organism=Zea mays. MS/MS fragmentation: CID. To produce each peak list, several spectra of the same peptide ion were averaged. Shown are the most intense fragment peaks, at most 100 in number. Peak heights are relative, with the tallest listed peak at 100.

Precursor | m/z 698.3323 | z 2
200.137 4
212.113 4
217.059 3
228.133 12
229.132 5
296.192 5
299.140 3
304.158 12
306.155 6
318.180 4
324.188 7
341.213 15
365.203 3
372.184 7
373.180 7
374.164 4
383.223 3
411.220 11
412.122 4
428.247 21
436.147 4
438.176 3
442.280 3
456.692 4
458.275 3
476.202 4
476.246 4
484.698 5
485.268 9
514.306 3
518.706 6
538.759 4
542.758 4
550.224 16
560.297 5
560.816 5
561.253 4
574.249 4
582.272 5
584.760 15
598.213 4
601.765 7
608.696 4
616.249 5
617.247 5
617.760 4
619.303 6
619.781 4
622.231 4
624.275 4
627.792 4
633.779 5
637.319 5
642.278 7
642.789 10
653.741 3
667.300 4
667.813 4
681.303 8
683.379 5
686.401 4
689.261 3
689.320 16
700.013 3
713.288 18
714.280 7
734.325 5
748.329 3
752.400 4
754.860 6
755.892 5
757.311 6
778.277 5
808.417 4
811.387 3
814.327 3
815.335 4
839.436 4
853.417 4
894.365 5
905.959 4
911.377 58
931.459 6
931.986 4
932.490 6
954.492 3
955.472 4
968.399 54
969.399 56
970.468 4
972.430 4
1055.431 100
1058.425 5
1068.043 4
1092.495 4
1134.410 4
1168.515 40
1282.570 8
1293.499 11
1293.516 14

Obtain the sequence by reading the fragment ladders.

Precursor: m/z 698.3323; charge: 2+; neutral mass: 1394.650 Da.

Series: y; read from: C-terminus; start: water plus a proton (19.018):
y2 304.158: +285.140 = perhaps E + R, or V + W (order unknown)
y4 550.224: +246.066 = perhaps D + M (order unknown)
y5 713.288: +163.064 = Y
y6 814.327: +101.039 = T
y7 911.377: +97.050 = P
y8 968.399: +57.022 = G
y9 1055.431: +87.032 = S
y10 1168.515: +113.084 = L/I
y11 1282.570: +114.055 = N
Delta mass, final y ion to intact peptide (MH+): 113.09 = L/I

Reading from the N-terminal end, the b series starts at a proton (1.007):
b2 228.133: +227.126 = perhaps A + R, or L/I + N, or Q + V (order unknown)
b3 341.213: +113.080 = L/I
b4 428.247: +87.034 = S
b5 485.268: +57.021 = G
b7 683.379: +198.111 = perhaps P + T (order unknown)
b 1092.495: +409.116 = a gap, left open
Between the last b ion and the whole peptide (MH+ - H2O): 285.15 = perhaps E + R, or V + W (order unknown)

That gives LNLSGPTY(246.066 Da)(285.140 Da); these steps do not settle the rest. L stands for leucine or isoleucine, which have the same mass.

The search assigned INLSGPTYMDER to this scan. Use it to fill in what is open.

246.066 Da is MD, whose residues add up to 246.067.
285.140 Da is ER, whose residues add up to 285.144.
Peptide mass: 1394.650 Da (calculated).

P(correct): 0.99
Identified fragments: 304.158 (y2), 550.224 (y4), 713.288 (y5), 814.327 (y6), 911.377 (y7), 968.399 (y8), 484.698 (y8++), 1055.431 (y9), 1168.515 (y10), 584.760 (y10++), 1282.570 (y11), 228.133 (b2), 341.213 (b3), 428.247 (b4), 485.268 (b5), 683.379 (b7), 1092.495 (b10), 894.365 (y7-NH3), 476.202 (y8-NH3++), 324.188 (b3-NH3), 411.220 (b4-NH3), 200.137 (a2), 689.320 (precursor-H2O++), 372.184 (int NLSG), 714.280 (y5 isotope), 969.399 (y8 isotope)